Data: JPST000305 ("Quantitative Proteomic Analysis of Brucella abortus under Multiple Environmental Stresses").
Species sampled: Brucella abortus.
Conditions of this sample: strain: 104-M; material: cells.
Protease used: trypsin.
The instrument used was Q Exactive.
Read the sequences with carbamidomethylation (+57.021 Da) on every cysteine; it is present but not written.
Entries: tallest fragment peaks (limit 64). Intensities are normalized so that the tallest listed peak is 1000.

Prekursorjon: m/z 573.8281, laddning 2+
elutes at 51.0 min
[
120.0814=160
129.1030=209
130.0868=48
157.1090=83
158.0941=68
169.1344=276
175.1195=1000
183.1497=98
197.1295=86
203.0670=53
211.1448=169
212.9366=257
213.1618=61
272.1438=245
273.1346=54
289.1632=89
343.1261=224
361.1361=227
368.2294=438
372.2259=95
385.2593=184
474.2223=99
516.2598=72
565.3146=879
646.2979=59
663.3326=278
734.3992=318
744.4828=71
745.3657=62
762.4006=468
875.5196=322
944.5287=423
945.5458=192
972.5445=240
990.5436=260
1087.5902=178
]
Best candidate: RDMIFVPLR
Estimated confidence: 99%
Also possible: none
PTMs: none
Chemical formula: C52H87N15O12S
Calculated monoisotopic mass: 1145.6379 Da
Mass error: +3.2 ppm
Bonds covered: 7 of 8
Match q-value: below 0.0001
Protein: Small ribosomal subunit protein uS5 (rpsE, Q57CS5)
Measured neutral mass: 1145.642 Da
Stretches of unproven order: P7-L8
Marked peaks: 175.1195 [y_1 +R]; 385.2593 [y_3 +PL]; 744.4828 [y_6 +IFV]; 875.5196 [y_7 +M]; 990.5436 [y_8 +D]; 516.2598 [b_4]; 663.3326 [b_5 +F]; 762.4006 [b_6 +V]; 972.5445 [b_8 +PL]; 157.1090 [y_1-H2O]; 158.0941 [y_1-NH3]; 368.2294 [y_3-NH3]; 646.2979 [b_5-NH3]; 745.3657 [b_6-NH3]; 565.3146 [parent-NH3^2+]; 169.1344 [int VP-CO]; 183.1497 [int PL-CO]; 197.1295 [int VP]; 211.1448 [int PL]; 120.0814 [imm. F]